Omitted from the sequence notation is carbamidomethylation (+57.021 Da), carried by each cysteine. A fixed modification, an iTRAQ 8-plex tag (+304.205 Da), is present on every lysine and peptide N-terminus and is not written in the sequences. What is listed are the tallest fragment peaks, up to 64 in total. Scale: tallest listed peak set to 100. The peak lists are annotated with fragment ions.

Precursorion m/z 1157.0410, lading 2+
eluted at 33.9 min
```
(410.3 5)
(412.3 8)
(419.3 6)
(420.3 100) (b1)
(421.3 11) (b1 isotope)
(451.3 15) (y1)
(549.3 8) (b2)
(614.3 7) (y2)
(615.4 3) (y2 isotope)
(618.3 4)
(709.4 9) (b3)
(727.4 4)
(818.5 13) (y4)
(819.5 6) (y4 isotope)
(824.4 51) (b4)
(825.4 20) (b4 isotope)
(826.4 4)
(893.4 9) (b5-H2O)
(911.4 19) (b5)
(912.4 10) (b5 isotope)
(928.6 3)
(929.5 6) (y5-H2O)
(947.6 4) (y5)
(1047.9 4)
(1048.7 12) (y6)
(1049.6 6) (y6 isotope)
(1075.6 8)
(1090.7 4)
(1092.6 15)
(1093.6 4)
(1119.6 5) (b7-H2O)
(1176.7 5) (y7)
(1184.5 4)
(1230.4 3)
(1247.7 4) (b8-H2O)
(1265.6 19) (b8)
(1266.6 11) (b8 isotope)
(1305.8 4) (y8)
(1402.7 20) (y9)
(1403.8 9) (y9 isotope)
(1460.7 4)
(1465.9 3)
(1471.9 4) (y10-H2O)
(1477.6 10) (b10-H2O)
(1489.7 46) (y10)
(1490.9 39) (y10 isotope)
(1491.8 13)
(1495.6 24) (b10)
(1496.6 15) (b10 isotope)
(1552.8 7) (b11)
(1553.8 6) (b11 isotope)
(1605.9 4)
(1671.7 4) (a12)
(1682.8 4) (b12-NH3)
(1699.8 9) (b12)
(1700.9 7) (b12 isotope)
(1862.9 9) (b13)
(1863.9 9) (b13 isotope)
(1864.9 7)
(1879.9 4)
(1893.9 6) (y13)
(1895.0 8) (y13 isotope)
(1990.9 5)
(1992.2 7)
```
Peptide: DECDSPEQTEGFYK [near certain]
PTMs: only the fixed ones | Molecular formula: C85[13C]14H149N23[15N]2O36S | Theoretical neutral mass: 2312.0728 Da | Precursor mass error: -2.3 ppm | Matched intensity: 83% | Source protein: Ribosomal L1 domain-containing protein 1 (Rsl1d1, Q7TQ86)

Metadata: Source organism: Rattus rattus. The sample: material: INS-1E insulinoma cells; strain: INS-1E. Digestion: trypsin. The mass spectrometer used was LTQ Orbitrap Velos, with CID as the fragmentation method. The fragment scans are low resolution (about ±0.5 m/z).